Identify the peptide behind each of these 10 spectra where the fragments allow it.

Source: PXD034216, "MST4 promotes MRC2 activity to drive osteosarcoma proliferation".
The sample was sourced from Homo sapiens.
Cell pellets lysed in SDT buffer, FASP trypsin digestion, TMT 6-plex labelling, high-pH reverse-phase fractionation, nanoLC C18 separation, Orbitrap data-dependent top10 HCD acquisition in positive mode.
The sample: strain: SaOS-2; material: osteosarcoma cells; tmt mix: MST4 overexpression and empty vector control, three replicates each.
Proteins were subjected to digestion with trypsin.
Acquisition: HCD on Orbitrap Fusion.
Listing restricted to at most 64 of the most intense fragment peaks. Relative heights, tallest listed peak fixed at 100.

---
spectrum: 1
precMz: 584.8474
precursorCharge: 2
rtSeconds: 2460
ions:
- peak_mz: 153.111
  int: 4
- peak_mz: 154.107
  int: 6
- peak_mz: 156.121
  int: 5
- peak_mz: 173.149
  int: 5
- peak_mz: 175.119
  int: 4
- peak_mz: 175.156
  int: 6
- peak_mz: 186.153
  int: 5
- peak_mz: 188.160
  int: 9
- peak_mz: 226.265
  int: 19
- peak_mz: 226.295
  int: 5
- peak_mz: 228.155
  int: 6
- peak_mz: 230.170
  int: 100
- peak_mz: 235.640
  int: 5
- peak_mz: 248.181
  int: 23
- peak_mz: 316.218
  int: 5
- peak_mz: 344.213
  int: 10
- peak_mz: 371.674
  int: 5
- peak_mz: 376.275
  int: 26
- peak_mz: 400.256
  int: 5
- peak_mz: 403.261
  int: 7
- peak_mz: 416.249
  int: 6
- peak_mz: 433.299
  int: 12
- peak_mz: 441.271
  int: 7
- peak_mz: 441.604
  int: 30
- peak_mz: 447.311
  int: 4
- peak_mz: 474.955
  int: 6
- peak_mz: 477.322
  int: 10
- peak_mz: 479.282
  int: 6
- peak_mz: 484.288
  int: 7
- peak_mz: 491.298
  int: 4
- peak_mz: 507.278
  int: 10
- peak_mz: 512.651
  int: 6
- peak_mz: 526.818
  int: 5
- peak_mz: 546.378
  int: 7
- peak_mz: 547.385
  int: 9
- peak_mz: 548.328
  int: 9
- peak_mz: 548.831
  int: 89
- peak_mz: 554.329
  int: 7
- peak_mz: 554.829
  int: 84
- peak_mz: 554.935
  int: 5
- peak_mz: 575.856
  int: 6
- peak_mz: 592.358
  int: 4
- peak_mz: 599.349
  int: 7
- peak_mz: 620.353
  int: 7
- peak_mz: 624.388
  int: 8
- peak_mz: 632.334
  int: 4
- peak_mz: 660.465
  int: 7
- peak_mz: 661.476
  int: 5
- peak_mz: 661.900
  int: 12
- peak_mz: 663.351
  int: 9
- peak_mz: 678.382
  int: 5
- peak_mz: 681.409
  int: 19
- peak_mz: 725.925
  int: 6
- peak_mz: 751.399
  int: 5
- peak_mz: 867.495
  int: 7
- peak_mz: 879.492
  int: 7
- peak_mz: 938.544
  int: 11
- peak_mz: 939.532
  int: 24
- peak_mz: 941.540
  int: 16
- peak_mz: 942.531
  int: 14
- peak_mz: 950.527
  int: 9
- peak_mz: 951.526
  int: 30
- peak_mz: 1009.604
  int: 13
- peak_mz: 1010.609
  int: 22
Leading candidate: unidentified
Precursor neutral mass: 1167.680 Da

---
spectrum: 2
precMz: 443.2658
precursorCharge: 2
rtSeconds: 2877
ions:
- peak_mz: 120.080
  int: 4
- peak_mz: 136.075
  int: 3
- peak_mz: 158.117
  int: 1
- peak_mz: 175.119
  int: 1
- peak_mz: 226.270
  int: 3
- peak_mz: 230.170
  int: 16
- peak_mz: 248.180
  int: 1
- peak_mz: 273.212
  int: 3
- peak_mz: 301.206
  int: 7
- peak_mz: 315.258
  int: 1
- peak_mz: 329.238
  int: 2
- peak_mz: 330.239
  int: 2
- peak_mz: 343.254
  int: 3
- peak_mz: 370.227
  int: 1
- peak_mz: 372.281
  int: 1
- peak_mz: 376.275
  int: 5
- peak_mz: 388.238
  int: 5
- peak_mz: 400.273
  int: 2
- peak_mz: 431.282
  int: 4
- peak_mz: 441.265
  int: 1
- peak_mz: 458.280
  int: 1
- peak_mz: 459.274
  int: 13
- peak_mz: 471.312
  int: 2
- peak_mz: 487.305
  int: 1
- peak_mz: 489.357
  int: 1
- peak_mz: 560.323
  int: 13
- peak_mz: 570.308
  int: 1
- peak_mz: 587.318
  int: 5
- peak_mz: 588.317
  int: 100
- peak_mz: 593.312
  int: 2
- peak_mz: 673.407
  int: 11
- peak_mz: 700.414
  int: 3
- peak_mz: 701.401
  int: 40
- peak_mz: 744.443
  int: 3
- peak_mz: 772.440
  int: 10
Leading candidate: unassigned
Precursor neutral mass: 884.517 Da

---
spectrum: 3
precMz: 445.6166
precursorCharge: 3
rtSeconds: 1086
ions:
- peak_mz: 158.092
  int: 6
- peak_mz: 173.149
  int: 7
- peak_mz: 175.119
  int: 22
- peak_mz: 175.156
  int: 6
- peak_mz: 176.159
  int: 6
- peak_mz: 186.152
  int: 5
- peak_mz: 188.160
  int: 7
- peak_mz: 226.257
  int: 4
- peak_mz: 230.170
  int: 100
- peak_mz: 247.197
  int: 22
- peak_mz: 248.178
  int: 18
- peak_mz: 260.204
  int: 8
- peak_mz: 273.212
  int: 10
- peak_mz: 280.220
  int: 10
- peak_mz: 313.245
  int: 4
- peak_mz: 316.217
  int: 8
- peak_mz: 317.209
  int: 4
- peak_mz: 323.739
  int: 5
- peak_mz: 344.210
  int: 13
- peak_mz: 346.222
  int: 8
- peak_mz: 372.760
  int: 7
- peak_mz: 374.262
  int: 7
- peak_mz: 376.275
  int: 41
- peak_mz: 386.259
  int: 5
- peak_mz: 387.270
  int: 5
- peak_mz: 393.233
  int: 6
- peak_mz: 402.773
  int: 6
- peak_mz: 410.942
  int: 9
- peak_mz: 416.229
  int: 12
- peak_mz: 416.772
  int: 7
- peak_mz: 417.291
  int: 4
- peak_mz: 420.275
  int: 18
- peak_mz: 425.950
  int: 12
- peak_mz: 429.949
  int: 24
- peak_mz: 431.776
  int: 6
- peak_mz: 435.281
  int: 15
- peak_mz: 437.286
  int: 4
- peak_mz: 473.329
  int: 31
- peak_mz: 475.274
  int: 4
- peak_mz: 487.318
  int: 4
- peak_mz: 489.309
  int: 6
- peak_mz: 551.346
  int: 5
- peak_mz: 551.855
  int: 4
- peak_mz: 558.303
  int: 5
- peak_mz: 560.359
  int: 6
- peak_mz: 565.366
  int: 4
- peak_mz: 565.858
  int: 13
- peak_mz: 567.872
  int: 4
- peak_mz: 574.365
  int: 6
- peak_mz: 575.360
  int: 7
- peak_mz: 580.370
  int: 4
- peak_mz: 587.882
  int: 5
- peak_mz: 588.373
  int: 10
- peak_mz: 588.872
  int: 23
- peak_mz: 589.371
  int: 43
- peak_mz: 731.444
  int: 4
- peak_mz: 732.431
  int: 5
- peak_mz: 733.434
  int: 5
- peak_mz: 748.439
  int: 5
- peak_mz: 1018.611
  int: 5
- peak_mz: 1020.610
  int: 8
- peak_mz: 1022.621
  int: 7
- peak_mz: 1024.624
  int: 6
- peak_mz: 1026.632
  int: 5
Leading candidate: no peptide assigned
Precursor neutral mass: 1333.828 Da

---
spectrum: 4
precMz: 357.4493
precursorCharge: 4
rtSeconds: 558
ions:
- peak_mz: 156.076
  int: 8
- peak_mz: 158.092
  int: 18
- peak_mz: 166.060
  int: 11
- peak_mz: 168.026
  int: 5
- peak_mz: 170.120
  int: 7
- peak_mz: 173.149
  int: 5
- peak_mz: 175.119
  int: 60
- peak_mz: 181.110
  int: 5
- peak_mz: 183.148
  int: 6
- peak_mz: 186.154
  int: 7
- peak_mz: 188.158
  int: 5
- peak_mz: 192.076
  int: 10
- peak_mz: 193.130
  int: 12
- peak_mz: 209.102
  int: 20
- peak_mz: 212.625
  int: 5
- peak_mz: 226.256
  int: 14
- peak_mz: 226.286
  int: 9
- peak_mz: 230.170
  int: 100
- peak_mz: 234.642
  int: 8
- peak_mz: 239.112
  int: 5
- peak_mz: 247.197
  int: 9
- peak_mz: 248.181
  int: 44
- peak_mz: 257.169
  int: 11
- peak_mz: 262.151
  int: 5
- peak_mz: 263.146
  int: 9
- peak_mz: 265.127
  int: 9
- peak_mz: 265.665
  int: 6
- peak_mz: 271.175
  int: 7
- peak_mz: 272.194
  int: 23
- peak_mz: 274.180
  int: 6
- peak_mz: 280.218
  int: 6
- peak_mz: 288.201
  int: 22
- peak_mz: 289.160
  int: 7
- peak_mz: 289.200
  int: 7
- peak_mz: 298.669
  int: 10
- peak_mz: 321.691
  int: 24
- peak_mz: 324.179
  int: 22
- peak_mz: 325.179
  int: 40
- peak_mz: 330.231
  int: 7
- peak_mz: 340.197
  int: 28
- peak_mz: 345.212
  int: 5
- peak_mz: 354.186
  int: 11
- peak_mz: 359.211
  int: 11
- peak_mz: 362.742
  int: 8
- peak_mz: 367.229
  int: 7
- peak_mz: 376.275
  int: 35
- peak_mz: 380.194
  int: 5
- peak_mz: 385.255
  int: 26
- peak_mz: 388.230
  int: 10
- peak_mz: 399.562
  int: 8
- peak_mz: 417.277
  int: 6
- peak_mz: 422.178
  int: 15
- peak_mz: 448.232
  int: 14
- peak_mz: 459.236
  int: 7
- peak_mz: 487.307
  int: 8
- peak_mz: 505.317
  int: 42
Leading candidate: none found
Precursor neutral mass: 1425.768 Da

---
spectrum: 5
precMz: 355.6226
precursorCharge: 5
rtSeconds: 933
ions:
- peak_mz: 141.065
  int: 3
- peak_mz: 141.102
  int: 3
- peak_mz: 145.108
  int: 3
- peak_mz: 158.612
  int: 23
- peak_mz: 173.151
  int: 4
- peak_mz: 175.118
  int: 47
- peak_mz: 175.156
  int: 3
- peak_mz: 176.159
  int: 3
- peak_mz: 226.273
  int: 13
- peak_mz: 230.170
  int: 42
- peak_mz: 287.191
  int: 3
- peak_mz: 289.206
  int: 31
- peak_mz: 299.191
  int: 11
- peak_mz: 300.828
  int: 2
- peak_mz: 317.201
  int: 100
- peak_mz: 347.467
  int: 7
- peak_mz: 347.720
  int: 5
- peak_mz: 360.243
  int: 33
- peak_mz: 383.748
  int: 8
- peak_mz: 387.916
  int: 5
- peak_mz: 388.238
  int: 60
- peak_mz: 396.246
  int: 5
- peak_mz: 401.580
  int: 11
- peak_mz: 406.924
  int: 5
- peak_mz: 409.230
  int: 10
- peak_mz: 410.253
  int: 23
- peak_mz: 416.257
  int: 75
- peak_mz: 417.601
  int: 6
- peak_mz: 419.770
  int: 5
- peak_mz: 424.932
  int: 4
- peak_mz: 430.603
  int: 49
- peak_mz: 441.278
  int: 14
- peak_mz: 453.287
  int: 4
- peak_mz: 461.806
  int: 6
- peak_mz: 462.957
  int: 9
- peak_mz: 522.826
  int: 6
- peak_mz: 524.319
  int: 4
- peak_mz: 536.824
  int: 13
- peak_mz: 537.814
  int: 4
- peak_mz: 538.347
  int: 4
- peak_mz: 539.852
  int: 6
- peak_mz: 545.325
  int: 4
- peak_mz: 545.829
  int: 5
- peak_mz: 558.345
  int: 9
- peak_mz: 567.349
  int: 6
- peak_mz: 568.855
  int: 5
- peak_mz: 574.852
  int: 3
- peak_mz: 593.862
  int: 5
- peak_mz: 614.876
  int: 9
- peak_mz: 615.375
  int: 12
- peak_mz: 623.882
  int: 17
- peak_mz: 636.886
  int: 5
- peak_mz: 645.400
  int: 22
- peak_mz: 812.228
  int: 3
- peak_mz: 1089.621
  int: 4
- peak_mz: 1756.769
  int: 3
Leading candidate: unidentified
Precursor neutral mass: 1773.077 Da

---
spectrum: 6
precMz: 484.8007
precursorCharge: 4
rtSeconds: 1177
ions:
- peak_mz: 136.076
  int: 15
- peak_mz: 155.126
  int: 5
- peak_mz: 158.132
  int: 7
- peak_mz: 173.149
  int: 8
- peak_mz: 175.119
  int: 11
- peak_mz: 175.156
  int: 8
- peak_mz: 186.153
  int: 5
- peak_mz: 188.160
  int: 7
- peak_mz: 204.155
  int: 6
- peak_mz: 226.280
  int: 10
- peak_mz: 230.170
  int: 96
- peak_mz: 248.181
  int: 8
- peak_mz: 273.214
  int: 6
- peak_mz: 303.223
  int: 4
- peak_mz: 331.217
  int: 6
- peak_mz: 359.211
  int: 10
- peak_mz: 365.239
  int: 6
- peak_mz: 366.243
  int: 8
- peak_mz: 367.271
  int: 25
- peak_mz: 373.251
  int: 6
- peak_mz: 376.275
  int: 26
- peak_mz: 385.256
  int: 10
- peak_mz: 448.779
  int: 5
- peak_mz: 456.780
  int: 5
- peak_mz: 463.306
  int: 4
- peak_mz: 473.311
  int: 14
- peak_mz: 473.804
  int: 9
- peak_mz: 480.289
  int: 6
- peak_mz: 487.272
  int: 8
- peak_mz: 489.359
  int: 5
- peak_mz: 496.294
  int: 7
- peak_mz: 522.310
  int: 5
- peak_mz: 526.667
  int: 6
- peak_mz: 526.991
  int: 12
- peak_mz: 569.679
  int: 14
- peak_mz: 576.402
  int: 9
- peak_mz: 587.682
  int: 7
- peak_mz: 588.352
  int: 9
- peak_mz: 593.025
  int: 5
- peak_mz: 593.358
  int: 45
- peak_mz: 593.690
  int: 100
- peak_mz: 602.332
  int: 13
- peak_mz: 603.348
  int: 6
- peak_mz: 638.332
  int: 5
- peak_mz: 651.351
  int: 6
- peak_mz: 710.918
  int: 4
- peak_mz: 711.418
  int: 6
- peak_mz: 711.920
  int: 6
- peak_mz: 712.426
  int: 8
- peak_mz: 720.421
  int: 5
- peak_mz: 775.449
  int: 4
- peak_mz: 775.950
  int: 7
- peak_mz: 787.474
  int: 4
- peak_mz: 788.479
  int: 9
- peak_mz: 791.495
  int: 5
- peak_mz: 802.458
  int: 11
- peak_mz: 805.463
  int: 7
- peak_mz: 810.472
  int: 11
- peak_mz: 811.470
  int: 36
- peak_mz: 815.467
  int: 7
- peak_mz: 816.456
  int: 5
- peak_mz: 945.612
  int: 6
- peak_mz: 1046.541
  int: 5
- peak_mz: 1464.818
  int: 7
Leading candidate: [TMT6plex]-ESSTK[TMT6plex]PDK[TMT6plex]K[TMT6plex]
Probability correct: 0.40
Lower-ranked matches: none of these - 0.60
Precursor neutral mass: 1935.174 Da
Peaks accounted for: 376.28 -> y1, 367.27 -> y2++, 945.61 -> y4, 473.31 -> y4++, 526.67 -> y8+++, 359.21 -> b1, 496.29 -> b5++, 602.33 -> b7++, 331.22 -> a1, 230.17 -> tag ion

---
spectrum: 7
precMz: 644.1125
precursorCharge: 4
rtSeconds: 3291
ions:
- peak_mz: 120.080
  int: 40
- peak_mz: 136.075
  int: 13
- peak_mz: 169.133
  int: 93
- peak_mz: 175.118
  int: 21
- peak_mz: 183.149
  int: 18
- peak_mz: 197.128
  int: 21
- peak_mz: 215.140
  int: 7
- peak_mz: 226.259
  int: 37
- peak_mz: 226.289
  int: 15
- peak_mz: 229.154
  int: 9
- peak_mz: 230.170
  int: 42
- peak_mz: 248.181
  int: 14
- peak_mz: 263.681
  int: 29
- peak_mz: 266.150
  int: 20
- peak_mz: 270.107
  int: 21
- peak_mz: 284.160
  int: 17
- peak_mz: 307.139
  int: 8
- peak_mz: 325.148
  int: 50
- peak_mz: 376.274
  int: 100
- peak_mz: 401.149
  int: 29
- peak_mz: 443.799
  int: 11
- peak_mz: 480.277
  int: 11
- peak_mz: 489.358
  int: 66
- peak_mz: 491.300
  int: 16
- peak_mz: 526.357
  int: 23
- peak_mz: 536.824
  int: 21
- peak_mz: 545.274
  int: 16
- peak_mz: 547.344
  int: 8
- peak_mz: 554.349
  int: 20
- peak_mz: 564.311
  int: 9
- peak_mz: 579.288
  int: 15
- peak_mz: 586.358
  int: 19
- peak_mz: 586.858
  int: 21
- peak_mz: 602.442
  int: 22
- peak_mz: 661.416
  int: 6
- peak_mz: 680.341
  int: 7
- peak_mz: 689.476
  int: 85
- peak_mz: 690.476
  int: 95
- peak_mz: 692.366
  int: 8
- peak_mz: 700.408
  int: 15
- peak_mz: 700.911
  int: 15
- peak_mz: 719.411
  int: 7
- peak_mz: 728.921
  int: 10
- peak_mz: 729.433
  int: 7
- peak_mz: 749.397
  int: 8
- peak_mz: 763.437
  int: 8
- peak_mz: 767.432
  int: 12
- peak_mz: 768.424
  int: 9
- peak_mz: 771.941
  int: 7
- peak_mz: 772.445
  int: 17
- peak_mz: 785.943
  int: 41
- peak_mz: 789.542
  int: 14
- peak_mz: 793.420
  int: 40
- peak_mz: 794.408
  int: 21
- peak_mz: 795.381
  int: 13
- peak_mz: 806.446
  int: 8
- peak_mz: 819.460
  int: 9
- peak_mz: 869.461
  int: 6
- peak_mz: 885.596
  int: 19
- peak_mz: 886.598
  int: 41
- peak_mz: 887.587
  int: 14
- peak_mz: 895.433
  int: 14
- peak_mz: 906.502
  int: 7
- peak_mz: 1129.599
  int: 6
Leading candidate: no reliable match
Precursor neutral mass: 2572.421 Da

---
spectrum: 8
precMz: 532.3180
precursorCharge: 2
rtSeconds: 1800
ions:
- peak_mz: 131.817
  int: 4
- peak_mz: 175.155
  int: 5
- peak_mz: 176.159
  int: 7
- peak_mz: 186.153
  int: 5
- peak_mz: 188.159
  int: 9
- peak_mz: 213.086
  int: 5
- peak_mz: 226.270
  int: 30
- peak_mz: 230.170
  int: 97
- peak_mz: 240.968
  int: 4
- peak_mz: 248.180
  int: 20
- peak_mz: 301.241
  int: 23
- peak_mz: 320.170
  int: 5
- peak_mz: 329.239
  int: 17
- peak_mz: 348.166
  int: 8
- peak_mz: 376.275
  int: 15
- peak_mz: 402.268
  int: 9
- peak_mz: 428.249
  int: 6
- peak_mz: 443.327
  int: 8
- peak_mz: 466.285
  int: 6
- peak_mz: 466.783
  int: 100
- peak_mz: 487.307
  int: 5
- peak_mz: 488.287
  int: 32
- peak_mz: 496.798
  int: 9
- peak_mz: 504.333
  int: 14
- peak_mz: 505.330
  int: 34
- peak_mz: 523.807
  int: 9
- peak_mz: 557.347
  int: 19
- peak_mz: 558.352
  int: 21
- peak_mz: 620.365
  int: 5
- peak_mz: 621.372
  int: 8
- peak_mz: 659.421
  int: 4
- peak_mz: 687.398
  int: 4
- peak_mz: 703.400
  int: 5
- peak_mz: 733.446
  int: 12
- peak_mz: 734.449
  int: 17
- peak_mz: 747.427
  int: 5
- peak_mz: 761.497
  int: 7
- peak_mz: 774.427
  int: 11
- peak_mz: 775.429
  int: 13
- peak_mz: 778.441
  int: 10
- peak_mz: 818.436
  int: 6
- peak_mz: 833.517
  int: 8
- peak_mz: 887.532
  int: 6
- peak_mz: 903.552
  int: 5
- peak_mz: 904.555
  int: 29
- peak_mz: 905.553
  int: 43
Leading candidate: unknown
Precursor neutral mass: 1062.621 Da

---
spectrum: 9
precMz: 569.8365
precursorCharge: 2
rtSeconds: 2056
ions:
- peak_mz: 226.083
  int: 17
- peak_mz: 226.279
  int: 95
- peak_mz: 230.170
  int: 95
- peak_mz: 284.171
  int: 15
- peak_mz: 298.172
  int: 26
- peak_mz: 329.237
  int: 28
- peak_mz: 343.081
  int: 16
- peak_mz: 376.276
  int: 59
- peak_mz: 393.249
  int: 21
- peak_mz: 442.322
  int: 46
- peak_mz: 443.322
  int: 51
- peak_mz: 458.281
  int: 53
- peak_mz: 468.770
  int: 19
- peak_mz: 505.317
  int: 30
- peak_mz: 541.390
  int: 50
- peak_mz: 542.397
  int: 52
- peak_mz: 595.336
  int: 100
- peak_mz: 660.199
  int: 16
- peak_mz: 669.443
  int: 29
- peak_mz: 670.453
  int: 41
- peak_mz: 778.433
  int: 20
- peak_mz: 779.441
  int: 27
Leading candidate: no peptide assigned
Precursor neutral mass: 1137.658 Da

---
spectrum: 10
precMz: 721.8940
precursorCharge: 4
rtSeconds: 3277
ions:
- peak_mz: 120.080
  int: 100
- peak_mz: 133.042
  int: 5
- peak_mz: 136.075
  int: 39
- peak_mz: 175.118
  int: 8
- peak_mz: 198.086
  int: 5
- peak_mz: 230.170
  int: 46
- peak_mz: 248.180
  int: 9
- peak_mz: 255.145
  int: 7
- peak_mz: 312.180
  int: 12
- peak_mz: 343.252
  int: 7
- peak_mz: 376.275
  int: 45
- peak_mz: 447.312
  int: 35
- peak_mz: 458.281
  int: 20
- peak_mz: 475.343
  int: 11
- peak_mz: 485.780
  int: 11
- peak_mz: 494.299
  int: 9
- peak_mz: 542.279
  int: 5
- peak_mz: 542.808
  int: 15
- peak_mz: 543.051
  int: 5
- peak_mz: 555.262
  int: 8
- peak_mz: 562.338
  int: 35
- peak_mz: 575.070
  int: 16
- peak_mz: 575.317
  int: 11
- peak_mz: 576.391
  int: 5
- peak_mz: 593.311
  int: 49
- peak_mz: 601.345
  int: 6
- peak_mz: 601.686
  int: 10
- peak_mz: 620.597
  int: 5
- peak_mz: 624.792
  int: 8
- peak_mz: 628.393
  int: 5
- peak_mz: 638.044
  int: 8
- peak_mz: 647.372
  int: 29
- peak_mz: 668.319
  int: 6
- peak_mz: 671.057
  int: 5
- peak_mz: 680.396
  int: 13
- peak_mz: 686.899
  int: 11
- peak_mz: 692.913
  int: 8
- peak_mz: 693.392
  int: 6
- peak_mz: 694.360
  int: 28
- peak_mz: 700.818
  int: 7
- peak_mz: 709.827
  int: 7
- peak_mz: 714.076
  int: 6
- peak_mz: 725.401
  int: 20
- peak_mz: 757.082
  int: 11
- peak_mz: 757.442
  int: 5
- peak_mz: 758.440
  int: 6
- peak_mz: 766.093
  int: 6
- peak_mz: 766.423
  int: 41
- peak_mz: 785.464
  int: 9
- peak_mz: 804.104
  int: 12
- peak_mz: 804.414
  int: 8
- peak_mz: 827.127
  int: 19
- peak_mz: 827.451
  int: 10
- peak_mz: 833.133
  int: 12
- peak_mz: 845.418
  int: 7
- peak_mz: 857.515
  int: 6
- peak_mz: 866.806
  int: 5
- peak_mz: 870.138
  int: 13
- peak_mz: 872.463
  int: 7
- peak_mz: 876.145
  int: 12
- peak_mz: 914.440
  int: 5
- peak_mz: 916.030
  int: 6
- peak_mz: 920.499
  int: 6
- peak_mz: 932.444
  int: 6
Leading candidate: none found
Precursor neutral mass: 2883.547 Da